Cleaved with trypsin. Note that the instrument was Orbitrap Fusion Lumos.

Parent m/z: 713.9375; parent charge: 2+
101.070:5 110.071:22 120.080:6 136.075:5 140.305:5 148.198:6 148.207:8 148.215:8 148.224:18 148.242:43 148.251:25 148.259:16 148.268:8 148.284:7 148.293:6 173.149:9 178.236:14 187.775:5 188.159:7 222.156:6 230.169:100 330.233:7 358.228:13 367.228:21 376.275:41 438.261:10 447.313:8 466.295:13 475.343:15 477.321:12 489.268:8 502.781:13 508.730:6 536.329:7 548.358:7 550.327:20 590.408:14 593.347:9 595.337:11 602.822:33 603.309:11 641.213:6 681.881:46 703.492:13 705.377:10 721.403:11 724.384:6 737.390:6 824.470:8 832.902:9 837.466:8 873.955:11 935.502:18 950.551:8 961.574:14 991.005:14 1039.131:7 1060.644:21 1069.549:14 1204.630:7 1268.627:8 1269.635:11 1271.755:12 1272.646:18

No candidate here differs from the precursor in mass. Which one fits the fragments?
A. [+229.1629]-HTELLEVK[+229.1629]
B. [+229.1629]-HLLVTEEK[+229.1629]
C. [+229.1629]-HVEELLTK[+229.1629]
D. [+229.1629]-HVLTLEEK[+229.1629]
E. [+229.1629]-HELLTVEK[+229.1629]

Choice C, [+229.1629]-HVEELLTK[+229.1629]. Matches among the b and y ions: 4 for A, 3 for B, 12 for C, 5 for D and 3 for E.

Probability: 99%
What each peak is:
- y(1), 376.275
- y(2), 477.321
- y(3), 590.408
- y(4), 703.492
- y(6), 961.574
- y(7), 1060.644
- b(1), 367.228
- b(2), 466.295
- b(3), 595.337
- b(4), 724.384
- b(5), 837.466
- b(6), 950.551
- imm(H), 110.071
- tag ion, 230.169